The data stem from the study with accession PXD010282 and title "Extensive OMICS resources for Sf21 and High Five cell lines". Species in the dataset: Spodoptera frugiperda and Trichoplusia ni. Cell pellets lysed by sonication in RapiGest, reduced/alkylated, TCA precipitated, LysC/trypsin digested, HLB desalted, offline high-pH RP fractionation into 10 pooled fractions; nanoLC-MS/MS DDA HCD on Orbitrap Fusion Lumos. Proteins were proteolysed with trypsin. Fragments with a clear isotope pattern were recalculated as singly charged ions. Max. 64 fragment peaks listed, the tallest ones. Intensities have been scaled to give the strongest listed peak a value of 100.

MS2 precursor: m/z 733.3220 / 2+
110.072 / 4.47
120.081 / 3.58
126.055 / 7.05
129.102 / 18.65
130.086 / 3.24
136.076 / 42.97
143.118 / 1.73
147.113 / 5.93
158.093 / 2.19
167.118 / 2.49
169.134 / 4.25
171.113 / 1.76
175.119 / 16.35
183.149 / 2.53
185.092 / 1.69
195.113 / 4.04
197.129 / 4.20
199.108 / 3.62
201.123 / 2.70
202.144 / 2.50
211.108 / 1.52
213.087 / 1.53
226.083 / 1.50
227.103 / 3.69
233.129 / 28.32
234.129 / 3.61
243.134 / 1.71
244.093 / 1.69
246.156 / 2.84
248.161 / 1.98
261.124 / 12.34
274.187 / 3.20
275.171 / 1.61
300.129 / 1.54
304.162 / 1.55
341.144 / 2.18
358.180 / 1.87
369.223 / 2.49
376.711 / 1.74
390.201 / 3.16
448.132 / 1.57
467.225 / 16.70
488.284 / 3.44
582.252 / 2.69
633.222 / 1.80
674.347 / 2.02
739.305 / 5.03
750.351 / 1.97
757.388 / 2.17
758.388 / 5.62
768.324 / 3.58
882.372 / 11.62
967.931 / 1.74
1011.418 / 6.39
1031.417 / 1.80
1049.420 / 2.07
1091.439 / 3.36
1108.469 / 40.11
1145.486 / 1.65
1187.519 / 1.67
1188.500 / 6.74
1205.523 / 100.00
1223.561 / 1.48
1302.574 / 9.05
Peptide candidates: {"YPPPENWDYER": "high"}
PTMs: none
Cleavages seen: 9 of 10
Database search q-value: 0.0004
Neutral mass: 1464.629 Da
Matched peaks:
immonium Y 136.076
y1-17 158.093
internal PP-28 167.118
y1 175.119
internal PP 195.113
internal PE-28 199.108
internal EN-18 226.083
internal PE 227.103
a2 233.129
internal EN 244.093
b2 261.124
y2 304.162
internal PEN 341.144
b3 358.180
y3 467.225
y4 582.252
internal PPENWD 739.305
y6 882.372
y7 1011.418
y8-17 1091.439
y8 1108.469
y9-18 1187.519
y9-17 1188.500
y9 1205.523
y10 1302.574